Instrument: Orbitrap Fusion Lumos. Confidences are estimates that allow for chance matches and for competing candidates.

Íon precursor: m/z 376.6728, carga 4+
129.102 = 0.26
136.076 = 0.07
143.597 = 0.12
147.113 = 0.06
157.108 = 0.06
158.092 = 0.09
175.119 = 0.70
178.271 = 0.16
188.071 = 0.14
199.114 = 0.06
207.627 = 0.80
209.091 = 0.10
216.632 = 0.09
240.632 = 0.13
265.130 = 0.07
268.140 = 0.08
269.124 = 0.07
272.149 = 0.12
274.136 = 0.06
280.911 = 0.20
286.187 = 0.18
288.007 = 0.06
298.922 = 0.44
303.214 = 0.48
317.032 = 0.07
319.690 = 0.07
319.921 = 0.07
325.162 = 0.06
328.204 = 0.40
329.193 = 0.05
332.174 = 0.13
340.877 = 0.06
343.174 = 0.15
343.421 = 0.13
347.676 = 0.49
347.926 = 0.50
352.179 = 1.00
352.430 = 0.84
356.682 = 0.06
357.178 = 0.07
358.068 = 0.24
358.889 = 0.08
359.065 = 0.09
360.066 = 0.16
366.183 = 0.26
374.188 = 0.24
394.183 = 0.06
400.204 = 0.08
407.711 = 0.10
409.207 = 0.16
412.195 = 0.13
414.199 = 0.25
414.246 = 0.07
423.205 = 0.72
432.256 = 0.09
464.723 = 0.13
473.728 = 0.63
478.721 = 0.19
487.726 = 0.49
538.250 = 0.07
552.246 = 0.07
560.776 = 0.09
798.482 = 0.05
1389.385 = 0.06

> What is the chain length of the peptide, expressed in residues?
The peptide is 11 residues long.

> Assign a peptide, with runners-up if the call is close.
1. ERGS(ph)YRNEEKR: high, 99%

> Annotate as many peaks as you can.
175.119 [y1], 303.214 [y2], 432.256 [y3], 216.632 [y3²⁺], 332.174 [y7³⁺], 343.174 [b3], 157.108 [y1-H2O], 158.092 [y1-NH3], 286.187 [y2-NH3], 143.597 [y2-NH3²⁺], 414.246 [y3-H2O], 207.627 [y3-H2O²⁺], 272.149 [y4-H2O²⁺], 407.711 [y6-NH3²⁺], 560.776 [y9-H3PO4²⁺], 268.140 [b2-H2O], 269.124 [b2-NH3], 325.162 [b3-H2O], 412.195 [b4-H3PO4], 366.183 [b6-H3PO4²⁺], 423.205 [b7-H3PO4²⁺], 487.726 [b8-H3PO4²⁺], 552.246 [b9-H3PO4²⁺], 352.179 [p-H3PO4⁴⁺], 136.076 [immonium Y], 352.430 [p-H3PO4⁴⁺ 13C]

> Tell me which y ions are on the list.
y1, y2, y3 and y7.

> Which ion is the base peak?
At m/z 352.179 the ion is p-H3PO4⁴⁺, which denotes the whole peptide after loss of phosphoric acid.